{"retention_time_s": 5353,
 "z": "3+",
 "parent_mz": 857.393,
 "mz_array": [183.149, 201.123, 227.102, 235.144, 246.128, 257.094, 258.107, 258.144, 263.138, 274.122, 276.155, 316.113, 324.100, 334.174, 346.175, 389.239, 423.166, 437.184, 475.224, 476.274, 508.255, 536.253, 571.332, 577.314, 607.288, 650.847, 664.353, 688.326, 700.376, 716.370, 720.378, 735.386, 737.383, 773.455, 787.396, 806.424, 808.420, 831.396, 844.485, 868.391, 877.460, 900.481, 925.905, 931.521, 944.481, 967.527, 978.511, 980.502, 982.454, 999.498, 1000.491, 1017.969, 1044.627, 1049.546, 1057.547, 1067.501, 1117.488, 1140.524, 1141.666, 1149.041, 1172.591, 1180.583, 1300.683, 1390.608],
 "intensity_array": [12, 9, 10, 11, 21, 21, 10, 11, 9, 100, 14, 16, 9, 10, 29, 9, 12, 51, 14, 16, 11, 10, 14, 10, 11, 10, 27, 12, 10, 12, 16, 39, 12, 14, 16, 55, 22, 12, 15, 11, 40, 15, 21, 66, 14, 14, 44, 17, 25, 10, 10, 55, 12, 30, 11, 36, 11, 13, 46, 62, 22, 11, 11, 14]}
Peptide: LC(cam)YVALDFEQEMATAAASTSLEK and a sodium ion in place of a proton (+21.982 Da), position not fixed by the fragments (confidence 90%)
Observed mass: 2569.157 Da
Peak annotations: y2 276.155 | y3 389.239 | y4 476.274 | y5 577.314 | y6 664.353 | y7 735.386 | y8 806.424 | y9 877.460 | y10 978.511 | y11 1049.546 | y12 1180.583 | y16^2 868.391 | y17^2 925.905 | y19^2 1017.969 | y20^2 1067.501 | y21^2 1149.041 | b2 274.122 | b3 437.184 | b4 536.253 | b5 607.288 | b6 720.378 | b11 1390.608 | y2-H2O 258.144 | y21-NH3^2 1140.524 | a2 246.128 | a4 508.255 | int(SL) 201.123 | int(YV-CO) 235.144 | int(EQ) 258.107 | int(YV) 263.138 | int(C(cam)Y) 324.100 | int(YVA) 334.174 | int(C(cam)YV) 423.166

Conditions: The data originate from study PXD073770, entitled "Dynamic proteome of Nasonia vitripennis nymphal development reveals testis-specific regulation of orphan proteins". The sample was prepared from Nasonia vitripennis. Digested with trypsin. The measurements were made on Q Exactive HF.